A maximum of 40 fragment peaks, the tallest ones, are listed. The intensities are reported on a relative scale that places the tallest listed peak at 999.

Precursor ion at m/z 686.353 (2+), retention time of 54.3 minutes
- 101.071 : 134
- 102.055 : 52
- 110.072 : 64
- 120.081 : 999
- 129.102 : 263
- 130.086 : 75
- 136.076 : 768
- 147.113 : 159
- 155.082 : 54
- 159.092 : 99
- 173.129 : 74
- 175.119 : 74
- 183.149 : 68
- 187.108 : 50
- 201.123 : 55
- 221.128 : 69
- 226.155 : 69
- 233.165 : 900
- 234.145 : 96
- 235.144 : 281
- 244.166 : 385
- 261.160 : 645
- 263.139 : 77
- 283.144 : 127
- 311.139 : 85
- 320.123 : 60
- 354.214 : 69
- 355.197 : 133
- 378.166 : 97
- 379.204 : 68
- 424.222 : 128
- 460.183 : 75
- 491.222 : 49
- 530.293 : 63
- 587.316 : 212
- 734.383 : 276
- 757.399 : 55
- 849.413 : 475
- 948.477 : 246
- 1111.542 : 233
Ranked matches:
1. LFYVDFGGTQPK [very high, 99%]
Modified residues: none
Formula: C66H94N14O18
Monoisotopic mass: 1370.6871 Da
Cleavages seen: 8 of 11
Observed mass: 1370.691 Da
Fragment annotation: 147.113 = y1 | 244.166 = y2 | 530.293 = y5 | 587.316 = y6 | 734.383 = y7 | 849.413 = y8 | 948.477 = y9 | 1111.542 = y10 | 261.160 = b2 | 424.222 = b3 | 129.102 = y1-H2O | 130.086 = y1-NH3 | 226.155 = y2-H2O | 354.214 = y3-H2O | 355.197 = y3-NH3 | 233.165 = a2 | 235.144 = internal-YV-CO | 263.139 = internal-YV | 283.144 = internal-FY-CO | 311.139 = internal-FY | 320.123 = internal-DFG | 378.166 = internal-YVD | 101.071 = Imm-Q | 120.081 = Imm-F | 136.076 = Imm-Y

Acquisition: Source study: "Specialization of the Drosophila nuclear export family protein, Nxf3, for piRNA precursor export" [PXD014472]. Biological source: Drosophila melanogaster. The sample: strain: w1118; material: ovary; genotype: wild type (control); time: 3-5 days old; treatment: Nxf3 immunoprecipitation; extract: anti-Nxf3 immunoprecipitate, on-bead trypsin digest. Proteolysis: trypsin. Fragment spectra were generated by HCD and measured on Q Exactive HF.